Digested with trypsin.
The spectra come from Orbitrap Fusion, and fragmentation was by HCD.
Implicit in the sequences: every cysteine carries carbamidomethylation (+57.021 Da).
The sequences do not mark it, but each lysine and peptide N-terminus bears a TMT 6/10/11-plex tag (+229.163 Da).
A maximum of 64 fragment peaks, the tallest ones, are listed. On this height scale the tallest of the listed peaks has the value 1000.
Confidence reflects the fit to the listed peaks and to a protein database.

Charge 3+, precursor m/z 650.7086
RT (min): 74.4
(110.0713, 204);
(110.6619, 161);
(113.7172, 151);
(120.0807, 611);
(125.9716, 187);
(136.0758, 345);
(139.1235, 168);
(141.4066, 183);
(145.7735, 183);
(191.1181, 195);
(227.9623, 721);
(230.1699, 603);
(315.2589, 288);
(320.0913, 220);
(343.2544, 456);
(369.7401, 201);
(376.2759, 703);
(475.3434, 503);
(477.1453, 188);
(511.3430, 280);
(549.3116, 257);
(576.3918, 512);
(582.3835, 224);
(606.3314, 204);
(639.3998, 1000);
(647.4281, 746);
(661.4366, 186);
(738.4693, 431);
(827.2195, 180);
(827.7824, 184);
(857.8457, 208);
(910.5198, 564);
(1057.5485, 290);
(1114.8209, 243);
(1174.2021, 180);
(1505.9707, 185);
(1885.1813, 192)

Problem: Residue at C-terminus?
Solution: K, lysine.

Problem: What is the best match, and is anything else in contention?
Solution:
- LPAAGVGDM(ox)FVATVK (very strong, 99%)

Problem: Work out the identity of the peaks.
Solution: 120.08 [F immonium]; 230.17 [cleaved tag]; 315.26 [a1]; 320.09 [internal GDM(ox)]; 343.25 [b1]; 376.28 [y1]; 475.34 [y2]; 511.34 [b3]; 576.39 [y3]; 582.38 [b4]; 639.40 [b5]; 647.43 [y4]; 738.47 [b6]; 910.52 [b8]; 1057.55 [b9]

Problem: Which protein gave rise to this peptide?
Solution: Large ribosomal subunit protein uL14 (RpL23, P48159), residues 52 to 66.

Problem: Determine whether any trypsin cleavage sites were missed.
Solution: Missed cleavages: none.